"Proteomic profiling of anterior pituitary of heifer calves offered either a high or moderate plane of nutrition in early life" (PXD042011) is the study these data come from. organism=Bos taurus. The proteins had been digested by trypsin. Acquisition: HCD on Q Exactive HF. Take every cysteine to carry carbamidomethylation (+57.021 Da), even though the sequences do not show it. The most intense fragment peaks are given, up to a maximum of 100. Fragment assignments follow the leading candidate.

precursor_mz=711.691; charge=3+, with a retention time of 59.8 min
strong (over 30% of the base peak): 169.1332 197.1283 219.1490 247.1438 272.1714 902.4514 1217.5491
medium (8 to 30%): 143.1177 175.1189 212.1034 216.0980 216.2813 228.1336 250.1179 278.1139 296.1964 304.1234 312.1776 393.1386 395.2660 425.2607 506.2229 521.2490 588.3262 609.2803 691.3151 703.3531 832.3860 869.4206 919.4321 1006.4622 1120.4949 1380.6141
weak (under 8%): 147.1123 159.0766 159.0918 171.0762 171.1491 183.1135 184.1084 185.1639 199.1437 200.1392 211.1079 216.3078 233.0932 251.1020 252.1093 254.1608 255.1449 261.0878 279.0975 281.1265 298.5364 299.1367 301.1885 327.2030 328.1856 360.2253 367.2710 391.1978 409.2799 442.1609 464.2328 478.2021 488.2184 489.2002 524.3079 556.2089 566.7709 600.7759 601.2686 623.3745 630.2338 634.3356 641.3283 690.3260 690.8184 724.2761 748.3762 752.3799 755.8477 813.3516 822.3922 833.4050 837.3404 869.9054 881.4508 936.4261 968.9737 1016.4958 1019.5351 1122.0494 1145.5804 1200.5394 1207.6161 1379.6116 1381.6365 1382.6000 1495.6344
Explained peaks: y1+ (175.1189); y4+ (464.2328); y5+ (521.2490); y6+ (634.3356); y7+ (748.3762); y9+ (902.4514); y10+ (1016.4958); y13++ (690.3260); y14++ (755.8477); y15++ (813.3516); y16++ (869.9054); y17++ (919.4321); y18++ (968.9737); b2+ (197.1283); b3+ (296.1964); b4+ (395.2660); b6+ (623.3745); a2+ (169.1332); a4+ (367.2710); int(GGT) (216.0980); int(LGG) (228.1336); int(VID) (328.1856); int(PVVI) (409.2799); int(PEHN) (478.2021); int(PVVID) (524.3079)
Ranking:
1. VPVVIDMPEHNPGNLGGTMR (0.99)
Modified residues: none
Formula: C91H149N27O28S2
Calculated mass: 2132.0507 Da
Backbone bonds with an ion: 13 of 19
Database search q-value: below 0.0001
Order not shown by the fragments: V1-P2, P8-H10, P12-G13, G17-M19